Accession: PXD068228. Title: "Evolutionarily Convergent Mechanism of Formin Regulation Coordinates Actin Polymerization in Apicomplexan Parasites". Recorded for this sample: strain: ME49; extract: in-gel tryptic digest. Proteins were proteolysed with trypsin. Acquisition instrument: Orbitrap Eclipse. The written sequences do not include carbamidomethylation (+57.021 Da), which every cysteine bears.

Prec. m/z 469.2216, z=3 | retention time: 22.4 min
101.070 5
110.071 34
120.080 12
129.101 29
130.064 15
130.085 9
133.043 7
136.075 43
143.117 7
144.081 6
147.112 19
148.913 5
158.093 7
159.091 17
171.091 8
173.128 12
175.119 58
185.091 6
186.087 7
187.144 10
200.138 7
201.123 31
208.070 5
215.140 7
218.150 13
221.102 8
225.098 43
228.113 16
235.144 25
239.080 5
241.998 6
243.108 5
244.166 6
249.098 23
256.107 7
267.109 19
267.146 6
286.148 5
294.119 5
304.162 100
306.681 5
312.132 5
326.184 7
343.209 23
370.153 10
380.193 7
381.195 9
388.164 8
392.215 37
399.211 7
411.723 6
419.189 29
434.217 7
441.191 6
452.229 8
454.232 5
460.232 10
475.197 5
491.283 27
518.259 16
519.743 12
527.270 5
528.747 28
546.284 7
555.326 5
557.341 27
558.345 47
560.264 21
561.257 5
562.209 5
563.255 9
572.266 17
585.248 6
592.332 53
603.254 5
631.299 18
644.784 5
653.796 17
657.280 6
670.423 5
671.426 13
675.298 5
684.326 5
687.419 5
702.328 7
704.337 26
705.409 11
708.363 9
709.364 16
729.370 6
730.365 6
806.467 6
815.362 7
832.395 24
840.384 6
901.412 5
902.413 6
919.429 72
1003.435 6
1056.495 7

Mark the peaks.
y1 = 175.119; y2 = 304.162; y3 = 419.189; y4 = 518.259; y5 = 704.337; y6 = 832.395; y7 = 919.429; y8 = 1056.495; y8(2+) = 528.747; y9(2+) = 572.266; y10(2+) = 653.796; b6 = 702.328; y1-NH3 = 158.093; y2-H2O = 286.148; y6-NH3 = 815.362; y7-H2O = 901.412; y7-NH3 = 902.413; y8-H2O(2+) = 519.743; y9-H2O(2+) = 563.255; y10-H2O(2+) = 644.784; a2 = 235.144; int SHS-H2O = 294.119; int SHS = 312.132; int YSH-H2O = 370.153; int YSH = 388.164; int YSHS = 475.197; Q immonium = 101.070; H immonium = 110.071; Y immonium = 136.075; W immonium = 159.091

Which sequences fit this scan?
VYSHSQWVDER - 0.99
Probable second peptide in the scan: CYHTLVAGCPAR (3+), giving y3 = 343.209; y5 = 560.264; b4 = 562.209; y6 = 631.299; b5 = 675.298; y7 = 730.365